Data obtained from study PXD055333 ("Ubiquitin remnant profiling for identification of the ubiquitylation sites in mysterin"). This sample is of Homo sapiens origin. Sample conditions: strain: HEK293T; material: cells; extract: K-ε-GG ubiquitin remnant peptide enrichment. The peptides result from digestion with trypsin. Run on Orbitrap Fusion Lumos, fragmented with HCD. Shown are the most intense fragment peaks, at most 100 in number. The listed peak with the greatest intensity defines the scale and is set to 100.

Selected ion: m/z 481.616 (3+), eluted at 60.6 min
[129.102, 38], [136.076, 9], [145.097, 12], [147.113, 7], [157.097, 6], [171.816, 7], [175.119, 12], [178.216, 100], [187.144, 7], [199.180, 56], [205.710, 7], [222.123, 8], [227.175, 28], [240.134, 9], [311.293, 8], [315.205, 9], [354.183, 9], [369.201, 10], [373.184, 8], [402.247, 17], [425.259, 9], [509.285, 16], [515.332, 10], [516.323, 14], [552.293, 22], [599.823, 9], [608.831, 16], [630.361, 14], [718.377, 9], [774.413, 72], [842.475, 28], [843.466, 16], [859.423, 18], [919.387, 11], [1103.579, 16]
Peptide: LLLSK(gg)GSDINIR
Chance of being right: 99%
Molecular formula: C62H111N19O20
Matched intensity: 42%
Cleavages seen: 7 of 11
Source protein: Histone-lysine N-methyltransferase EHMT1 (EHMT1, Q9H9B1)
Position in protein: 891-902
Measured neutral mass: 1441.826 Da
Order taken from the database: S4-K5, G6-S7, N10-I11
Ions assigned: y1 175.119, a2 199.180, b2 227.175, y3 402.247, y4 515.332, y9++ 552.293, y10-H2O++ 599.823, y10++ 608.831, y5 630.361, y7 774.413, y9 1103.579